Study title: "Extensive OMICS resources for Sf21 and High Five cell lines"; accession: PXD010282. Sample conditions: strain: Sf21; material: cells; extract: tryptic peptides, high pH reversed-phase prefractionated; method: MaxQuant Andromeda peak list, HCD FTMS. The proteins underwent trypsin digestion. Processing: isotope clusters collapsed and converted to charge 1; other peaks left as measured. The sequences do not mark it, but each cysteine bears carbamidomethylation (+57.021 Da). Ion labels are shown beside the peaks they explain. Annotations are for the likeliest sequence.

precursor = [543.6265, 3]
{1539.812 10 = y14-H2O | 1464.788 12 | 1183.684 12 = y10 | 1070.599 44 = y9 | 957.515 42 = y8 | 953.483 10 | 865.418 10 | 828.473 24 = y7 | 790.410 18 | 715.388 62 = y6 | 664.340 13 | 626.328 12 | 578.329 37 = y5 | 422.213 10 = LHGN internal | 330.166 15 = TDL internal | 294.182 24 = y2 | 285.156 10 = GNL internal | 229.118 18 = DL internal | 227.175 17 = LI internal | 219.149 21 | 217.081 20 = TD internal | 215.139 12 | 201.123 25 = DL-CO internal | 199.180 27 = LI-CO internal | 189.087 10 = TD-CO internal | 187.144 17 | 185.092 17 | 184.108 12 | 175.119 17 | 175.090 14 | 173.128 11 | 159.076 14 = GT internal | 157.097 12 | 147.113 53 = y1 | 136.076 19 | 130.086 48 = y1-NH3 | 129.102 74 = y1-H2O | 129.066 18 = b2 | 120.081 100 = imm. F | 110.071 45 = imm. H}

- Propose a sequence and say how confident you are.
  1. AGTTDLIELHGNLFK: 99%

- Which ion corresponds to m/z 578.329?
  The peak at m/z 578.329 is assigned to y5, which represents the last 5 residues (GNLFK), charge 1+.